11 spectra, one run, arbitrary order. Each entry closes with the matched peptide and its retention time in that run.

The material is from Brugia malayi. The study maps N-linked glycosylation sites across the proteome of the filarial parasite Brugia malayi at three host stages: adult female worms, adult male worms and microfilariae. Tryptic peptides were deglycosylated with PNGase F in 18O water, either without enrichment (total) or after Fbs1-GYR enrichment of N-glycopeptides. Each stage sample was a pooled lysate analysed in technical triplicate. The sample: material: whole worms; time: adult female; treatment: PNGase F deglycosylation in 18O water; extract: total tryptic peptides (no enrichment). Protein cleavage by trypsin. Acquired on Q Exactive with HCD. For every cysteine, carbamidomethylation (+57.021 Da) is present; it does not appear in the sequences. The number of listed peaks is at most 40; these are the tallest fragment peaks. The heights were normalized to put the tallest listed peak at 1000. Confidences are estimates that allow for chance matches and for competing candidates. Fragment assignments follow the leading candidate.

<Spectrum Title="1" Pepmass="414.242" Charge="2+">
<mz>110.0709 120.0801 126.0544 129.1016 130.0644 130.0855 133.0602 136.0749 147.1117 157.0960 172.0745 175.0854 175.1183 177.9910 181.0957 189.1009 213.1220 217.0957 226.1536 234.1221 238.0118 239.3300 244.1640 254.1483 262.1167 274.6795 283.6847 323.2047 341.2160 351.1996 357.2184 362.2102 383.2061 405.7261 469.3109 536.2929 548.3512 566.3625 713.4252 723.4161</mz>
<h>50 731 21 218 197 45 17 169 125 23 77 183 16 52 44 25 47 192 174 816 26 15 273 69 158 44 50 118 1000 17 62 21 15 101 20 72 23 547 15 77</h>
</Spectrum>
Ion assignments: 120.0801 -> immonium F; 129.1016 -> y1-H2O+; 130.0855 -> y1-NH3+; 147.1117 -> y1+; 226.1536 -> y2-H2O+; 234.1221 -> a2+; 244.1640 -> y2+; 262.1167 -> b2+; 283.6847 -> y5++; 323.2047 -> y3-H2O+; 341.2160 -> y3+; 357.2184 -> y6++; 405.7261 -> p-NH3++; 469.3109 -> y4+; 566.3625 -> y5+; 713.4252 -> y6+
ID: NFPKPPK
Match confidence: high
Lower-ranked matches: none close
tR = 28.0 min

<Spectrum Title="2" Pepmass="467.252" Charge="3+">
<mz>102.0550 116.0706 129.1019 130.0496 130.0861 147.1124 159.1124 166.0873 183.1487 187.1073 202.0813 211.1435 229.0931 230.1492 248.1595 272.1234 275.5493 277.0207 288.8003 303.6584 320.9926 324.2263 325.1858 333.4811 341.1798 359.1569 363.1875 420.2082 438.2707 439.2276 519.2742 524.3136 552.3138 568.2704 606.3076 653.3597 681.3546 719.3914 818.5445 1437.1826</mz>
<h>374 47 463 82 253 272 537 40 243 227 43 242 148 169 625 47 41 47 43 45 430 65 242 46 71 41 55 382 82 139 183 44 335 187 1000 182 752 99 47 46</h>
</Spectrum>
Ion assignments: 102.0550 -> immonium E; 116.0706 -> y2-NH3++; 129.1019 -> y1-H2O+; 130.0861 -> y1-NH3+; 147.1124 -> y1+; 159.1124 -> internal-SV-CO; 183.1487 -> a2+; 187.1073 -> internal-SV; 211.1435 -> b2+; 229.0931 -> internal-NN; 230.1492 -> y2-H2O+; 248.1595 -> y2+; 272.1234 -> internal-VGD; 303.6584 -> y6++; 324.2263 -> b3+; 325.1858 -> internal-PLN; 359.1569 -> internal-SVGD; 363.1875 -> y3+; 420.2082 -> y4+; 438.2707 -> b4+; 439.2276 -> internal-PLNN; 519.2742 -> y5+; 524.3136 -> a5+; 552.3138 -> b5+; 568.2704 -> internal-PLNNE; 606.3076 -> y6+; 653.3597 -> a6+; 681.3546 -> b6+; 719.3914 -> y7+
ID: IPLNNEISVGDTK
Match confidence: high
Lower-ranked matches: none close
tR = 58.6 min

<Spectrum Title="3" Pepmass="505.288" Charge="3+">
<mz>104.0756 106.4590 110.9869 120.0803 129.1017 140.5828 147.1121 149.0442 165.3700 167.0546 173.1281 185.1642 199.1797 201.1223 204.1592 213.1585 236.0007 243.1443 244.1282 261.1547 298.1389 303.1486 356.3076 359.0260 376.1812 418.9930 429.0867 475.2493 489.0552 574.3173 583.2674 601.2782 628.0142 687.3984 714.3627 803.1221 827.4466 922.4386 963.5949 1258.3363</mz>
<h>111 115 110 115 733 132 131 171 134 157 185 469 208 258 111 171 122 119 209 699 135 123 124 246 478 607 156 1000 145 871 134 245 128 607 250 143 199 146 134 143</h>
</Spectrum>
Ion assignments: 129.1017 -> y1-H2O+; 147.1121 -> y1+; 185.1642 -> internal-LV-CO; 201.1223 -> a2+; 213.1585 -> internal-LV; 243.1443 -> y2-H2O+; 244.1282 -> y2-NH3+; 261.1547 -> y2+; 298.1389 -> b3-H2O+; 376.1812 -> y3+; 475.2493 -> y4+; 574.3173 -> y5+; 583.2674 -> b6-H2O+; 601.2782 -> b6+; 687.3984 -> y6+; 714.3627 -> b7+; 827.4466 -> b8+
ID: IDSLGDLLLVVDNK
Match confidence: high
Lower-ranked matches: none close
tR = 114.8 min

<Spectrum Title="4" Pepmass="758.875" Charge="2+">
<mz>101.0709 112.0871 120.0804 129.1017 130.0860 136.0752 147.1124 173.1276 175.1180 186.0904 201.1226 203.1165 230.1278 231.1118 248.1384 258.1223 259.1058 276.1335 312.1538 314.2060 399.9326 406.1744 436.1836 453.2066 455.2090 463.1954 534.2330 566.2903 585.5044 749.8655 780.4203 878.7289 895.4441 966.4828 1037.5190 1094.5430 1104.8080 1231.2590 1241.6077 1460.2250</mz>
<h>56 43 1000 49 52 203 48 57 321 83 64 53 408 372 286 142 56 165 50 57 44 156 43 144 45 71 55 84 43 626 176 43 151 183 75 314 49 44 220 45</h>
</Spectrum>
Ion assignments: 101.0709 -> a1+; 112.0871 -> immonium R-NH3; 120.0804 -> immonium F; 136.0752 -> immonium Y; 175.1180 -> y1+; 248.1384 -> a2+; 258.1223 -> b2-H2O+; 259.1058 -> b2-NH3+; 276.1335 -> b2+; 406.1744 -> b3-NH3+; 436.1836 -> y3-NH3+; 453.2066 -> y3+; 463.1954 -> b4-NH3+; 534.2330 -> b5-NH3+; 566.2903 -> y4+; 749.8655 -> p-H2O++; 780.4203 -> y6+; 895.4441 -> y7+; 966.4828 -> y8+; 1037.5190 -> y9+; 1094.5430 -> y10+; 1241.6077 -> y11+
ID: QFFGAADTLIYDR
Match confidence: high
Lower-ranked matches: none close
tR = 89.1 min

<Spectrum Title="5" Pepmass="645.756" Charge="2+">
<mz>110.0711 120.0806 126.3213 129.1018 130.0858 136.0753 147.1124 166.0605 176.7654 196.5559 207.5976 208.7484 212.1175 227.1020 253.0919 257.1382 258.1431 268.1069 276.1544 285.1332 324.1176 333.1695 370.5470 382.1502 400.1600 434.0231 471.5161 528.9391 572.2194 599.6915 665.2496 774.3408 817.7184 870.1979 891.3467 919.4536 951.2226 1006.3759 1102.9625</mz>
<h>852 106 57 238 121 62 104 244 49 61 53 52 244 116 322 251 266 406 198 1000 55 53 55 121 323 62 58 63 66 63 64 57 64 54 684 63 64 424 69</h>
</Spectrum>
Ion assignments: 110.0711 -> immonium H; 120.0806 -> immonium F; 129.1018 -> y1-H2O+; 130.0858 -> y1-NH3+; 147.1124 -> y1+; 227.1020 -> internal-PE; 253.0919 -> internal-HD; 257.1382 -> a2+; 258.1431 -> y2-H2O+; 276.1544 -> y2+; 285.1332 -> b2+; 382.1502 -> b3-H2O+; 400.1600 -> b3+; 572.2194 -> y9++; 665.2496 -> y5+; 891.3467 -> y7+; 1006.3759 -> y8+
ID: FHDPENCDEK
Match confidence: high
Lower-ranked matches: none close
tR = 21.7 min

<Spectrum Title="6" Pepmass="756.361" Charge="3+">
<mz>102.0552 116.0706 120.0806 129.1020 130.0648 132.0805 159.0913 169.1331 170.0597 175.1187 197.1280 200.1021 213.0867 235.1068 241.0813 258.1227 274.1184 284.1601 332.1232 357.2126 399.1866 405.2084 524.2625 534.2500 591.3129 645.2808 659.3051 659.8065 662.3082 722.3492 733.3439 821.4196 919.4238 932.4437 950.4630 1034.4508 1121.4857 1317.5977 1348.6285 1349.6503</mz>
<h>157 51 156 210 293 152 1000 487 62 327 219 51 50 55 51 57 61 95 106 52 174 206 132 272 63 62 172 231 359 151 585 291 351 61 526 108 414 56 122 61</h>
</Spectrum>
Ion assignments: 102.0552 -> immonium E; 120.0806 -> immonium F; 159.0913 -> immonium W; 169.1331 -> internal-PV-CO; 175.1187 -> y1+; 197.1280 -> internal-PV; 200.1021 -> internal-AQ; 235.1068 -> internal-FS; 258.1227 -> internal-WA; 284.1601 -> internal-PVS; 357.2126 -> b3+; 399.1866 -> internal-PVSD; 405.2084 -> y3+; 524.2625 -> b9++; 534.2500 -> y4+; 591.3129 -> b5+; 645.2808 -> y5-NH3+; 659.3051 -> y11++; 659.8065 -> y11++ 13C; 662.3082 -> y5+; 722.3492 -> b6+; 733.3439 -> y6+; 821.4196 -> b7+; 919.4238 -> y7+; 932.4437 -> b8-H2O+; 950.4630 -> b8+; 1034.4508 -> y8+; 1121.4857 -> y9+; 1317.5977 -> y11+
ID: KLDFSMVEPVSDWAQETER
Match confidence: high
Lower-ranked matches: none close
tR = 96.0 min

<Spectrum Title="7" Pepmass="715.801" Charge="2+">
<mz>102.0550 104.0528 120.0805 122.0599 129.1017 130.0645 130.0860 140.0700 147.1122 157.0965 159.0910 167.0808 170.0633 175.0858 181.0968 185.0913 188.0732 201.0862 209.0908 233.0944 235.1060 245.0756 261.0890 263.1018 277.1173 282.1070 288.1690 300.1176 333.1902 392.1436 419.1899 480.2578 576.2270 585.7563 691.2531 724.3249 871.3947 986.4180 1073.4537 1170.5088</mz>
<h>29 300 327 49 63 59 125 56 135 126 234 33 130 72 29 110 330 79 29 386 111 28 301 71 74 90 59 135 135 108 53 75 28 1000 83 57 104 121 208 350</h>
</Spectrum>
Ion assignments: 102.0550 -> immonium E; 104.0528 -> immonium M; 120.0805 -> immonium F; 129.1017 -> y1-H2O+; 130.0860 -> y1-NH3+; 147.1122 -> y1+; 157.0965 -> internal-PS-CO; 159.0910 -> immonium W; 167.0808 -> internal-PS-H2O; 185.0913 -> internal-PS; 233.0944 -> a2+; 235.1060 -> internal-DF-CO; 245.0756 -> internal-ED; 261.0890 -> b2+; 263.1018 -> internal-DF; 277.1173 -> internal-FE; 282.1070 -> internal-PSD-H2O; 300.1176 -> internal-PSD; 333.1902 -> y2+; 392.1436 -> internal-DFE; 480.2578 -> y3+; 576.2270 -> internal-PSDFE; 585.7563 -> y9++; 691.2531 -> internal-PSDFED; 724.3249 -> y5+; 871.3947 -> y6+; 986.4180 -> y7+; 1073.4537 -> y8+; 1170.5088 -> y9+
ID: MEPSDFEDFWK
Match confidence: high
Lower-ranked matches: none close
tR = 98.6 min

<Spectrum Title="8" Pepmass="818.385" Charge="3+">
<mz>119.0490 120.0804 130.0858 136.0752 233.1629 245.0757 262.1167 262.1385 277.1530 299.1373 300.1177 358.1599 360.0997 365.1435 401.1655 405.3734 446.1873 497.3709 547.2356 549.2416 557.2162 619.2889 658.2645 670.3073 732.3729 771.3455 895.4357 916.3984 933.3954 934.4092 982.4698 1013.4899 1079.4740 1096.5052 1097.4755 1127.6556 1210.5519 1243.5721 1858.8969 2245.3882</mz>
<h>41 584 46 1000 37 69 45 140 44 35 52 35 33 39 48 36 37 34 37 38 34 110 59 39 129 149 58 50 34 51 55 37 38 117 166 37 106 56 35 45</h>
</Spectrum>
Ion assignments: 120.0804 -> immonium F; 130.0858 -> y1-NH3+; 136.0752 -> immonium Y; 245.0757 -> internal-DE; 262.1167 -> internal-FN; 262.1385 -> y2+; 277.1530 -> internal-LY; 300.1177 -> internal-PSD; 358.1599 -> internal-LDE; 365.1435 -> internal-NSY; 401.1655 -> b4+; 557.2162 -> internal-PSDEQ; 619.2889 -> y5+; 658.2645 -> b6+; 732.3729 -> y6+; 771.3455 -> b7+; 895.4357 -> y7+; 916.3984 -> b8-H2O+; 934.4092 -> b8+; 982.4698 -> y8+; 1079.4740 -> b9-H2O+; 1096.5052 -> y9+; 1097.4755 -> b9+; 1210.5519 -> b10+; 1243.5721 -> y10+
ID: TPSDEQLYYLFNSYLDEIDK
Match confidence: high
Lower-ranked matches: none close
tR = 137.2 min

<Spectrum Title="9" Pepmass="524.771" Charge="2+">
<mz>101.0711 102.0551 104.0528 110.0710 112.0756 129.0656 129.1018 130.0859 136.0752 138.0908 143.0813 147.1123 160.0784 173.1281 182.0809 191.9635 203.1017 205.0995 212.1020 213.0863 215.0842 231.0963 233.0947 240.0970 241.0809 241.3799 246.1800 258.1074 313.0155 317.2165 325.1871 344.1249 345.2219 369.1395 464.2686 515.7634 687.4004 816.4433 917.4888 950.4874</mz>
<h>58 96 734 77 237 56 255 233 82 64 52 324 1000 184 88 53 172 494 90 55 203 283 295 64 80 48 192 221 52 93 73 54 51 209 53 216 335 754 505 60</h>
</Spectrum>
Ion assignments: 101.0711 -> immonium Q; 102.0551 -> immonium E; 104.0528 -> immonium M; 129.1018 -> y1-H2O+; 130.0859 -> y1-NH3+; 147.1123 -> y1+; 203.1017 -> internal-TE-CO; 205.0995 -> a2+; 213.0863 -> internal-TE-H2O; 215.0842 -> b2-H2O+; 231.0963 -> internal-TE; 233.0947 -> b2+; 240.0970 -> internal-EQ-H2O; 246.1800 -> y2+; 258.1074 -> internal-EQ; 317.2165 -> y3+; 344.1249 -> b3-H2O+; 515.7634 -> p-H2O++; 687.4004 -> y6+; 816.4433 -> y7+; 917.4888 -> y8+
ID: MTEEQLAVK
Match confidence: high
Lower-ranked matches: none close
tR = 41.5 min

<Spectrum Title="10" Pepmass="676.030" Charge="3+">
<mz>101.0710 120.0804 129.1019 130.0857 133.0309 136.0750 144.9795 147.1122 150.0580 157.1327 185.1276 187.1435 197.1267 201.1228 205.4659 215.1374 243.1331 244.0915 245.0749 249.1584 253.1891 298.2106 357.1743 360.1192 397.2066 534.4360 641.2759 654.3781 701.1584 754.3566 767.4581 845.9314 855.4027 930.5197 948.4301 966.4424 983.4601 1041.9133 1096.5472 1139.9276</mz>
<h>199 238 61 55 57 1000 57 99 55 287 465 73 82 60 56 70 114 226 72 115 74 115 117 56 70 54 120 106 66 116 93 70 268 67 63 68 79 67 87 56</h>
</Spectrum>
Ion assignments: 101.0710 -> immonium Q; 129.1019 -> y1-H2O+; 130.0857 -> y1-NH3+; 136.0750 -> immonium Y; 147.1122 -> y1+; 157.1327 -> a2+; 185.1276 -> b2+; 187.1435 -> internal-TI-CO; 197.1267 -> internal-TI-H2O; 215.1374 -> internal-TI; 243.1331 -> internal-IE; 244.0915 -> internal-DQ; 245.0749 -> internal-ED; 298.2106 -> b3+; 357.1743 -> internal-IDQ; 397.2066 -> y3+; 641.2759 -> y5+; 654.3781 -> b6+; 754.3566 -> y6+; 767.4581 -> b7+; 855.4027 -> y7+; 930.5197 -> b8+; 966.4424 -> y8-NH3+; 983.4601 -> y8+; 1096.5472 -> y9+
ID: IAIIDQIYLQTIEDSYK
Match confidence: high
Lower-ranked matches: none close
tR = 118.9 min

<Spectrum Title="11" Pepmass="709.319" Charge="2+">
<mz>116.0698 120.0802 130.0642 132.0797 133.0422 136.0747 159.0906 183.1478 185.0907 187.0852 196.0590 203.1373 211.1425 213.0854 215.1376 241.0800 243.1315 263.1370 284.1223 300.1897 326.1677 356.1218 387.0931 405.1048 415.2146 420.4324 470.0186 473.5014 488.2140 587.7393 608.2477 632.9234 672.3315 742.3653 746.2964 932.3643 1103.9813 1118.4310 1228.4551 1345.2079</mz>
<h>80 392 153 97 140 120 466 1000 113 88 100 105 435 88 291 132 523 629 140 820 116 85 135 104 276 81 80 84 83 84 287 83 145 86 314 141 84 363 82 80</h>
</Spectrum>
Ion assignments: 133.0422 -> immonium C(cam); 159.0906 -> immonium W; 203.1373 -> y2+; 215.1376 -> a2+; 243.1315 -> b2+; 284.1223 -> internal-ADP; 300.1897 -> y3+; 326.1677 -> internal-DPI; 387.0931 -> internal-EDC-H2O; 405.1048 -> internal-EDC; 415.2146 -> y4+; 672.3315 -> y6+; 746.2964 -> b6+; 932.3643 -> b7+; 1118.4310 -> b9+
ID: IEEDCVWADPIA
Match confidence: high
Lower-ranked matches: none close
tR = 95.0 min